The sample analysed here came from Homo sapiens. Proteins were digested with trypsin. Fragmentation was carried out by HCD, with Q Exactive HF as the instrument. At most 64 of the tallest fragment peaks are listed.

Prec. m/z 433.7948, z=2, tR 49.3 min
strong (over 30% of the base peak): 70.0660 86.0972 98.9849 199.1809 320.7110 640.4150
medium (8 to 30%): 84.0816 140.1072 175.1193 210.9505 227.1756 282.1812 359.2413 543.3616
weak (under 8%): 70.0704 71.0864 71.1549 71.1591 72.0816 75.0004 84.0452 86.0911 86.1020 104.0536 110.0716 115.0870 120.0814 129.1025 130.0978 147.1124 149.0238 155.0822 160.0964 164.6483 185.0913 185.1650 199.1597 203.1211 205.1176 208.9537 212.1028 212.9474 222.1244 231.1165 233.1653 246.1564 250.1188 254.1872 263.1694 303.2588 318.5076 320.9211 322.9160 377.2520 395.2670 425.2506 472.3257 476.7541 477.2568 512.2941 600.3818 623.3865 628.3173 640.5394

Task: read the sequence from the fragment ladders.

Precursor record: m/z 433.7948 | charge 2+ | neutral mass 865.575 Da.

y ladder as read from the C-terminus, with water plus a proton (19.018) as the base:
y1 175.1193: +156.1015 = R
y2 246.1564: +71.0371 = A
y3 359.2413: +113.0849 = L/I
y(n) 543.3616: +184.1203 = a mass that would fit A + L/I
y(n) 640.4150: +97.0534 = P
Subtracting the last y ion from MH+: 226.17 = maybe L/I + L/I

Result: [gap 226.17]P[gap 184.1203]LAR, incomplete where a mass is shown. Each L may be isoleucine.

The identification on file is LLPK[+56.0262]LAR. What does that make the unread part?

LL accounts for the 226.17 gap (calc. 226.168).
K[+56.0262] accounts for the 184.1203 gap (calc. 184.121).
Peptide mass: 865.575 Da (calculated).

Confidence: 0.90
Peak labels:
70.07: immonium P
86.10: immonium L/I
175.12: y1
199.18: a2
227.18: b2
246.16: y2
254.19: int PK[+56.0262]-CO
282.18: int PK[+56.0262]
320.71: y5++
359.24: y3
377.25: y6++
395.27: int LPK[+56.0262]
543.36: y4
623.39: y5-NH3
640.42: y5